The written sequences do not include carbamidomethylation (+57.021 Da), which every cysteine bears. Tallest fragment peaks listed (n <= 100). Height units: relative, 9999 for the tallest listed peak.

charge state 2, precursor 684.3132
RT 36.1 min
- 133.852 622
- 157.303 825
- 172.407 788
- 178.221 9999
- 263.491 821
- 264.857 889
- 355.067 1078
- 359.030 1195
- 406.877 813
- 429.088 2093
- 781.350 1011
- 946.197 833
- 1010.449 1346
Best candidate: K(+114.04)DTQGFGEESR, about even, 60%
Peak annotations: y7 = 781.350, y9 = 1010.449

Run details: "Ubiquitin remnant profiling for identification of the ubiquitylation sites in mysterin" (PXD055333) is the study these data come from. Origin (species): Homo sapiens. Recorded for this sample: strain: HEK293T; material: cells; genotype: mysterin wild type overexpression; extract: K-ε-GG ubiquitin remnant peptide enrichment. The protease used was trypsin. The spectra come from Orbitrap Fusion Lumos, and fragmentation was by HCD.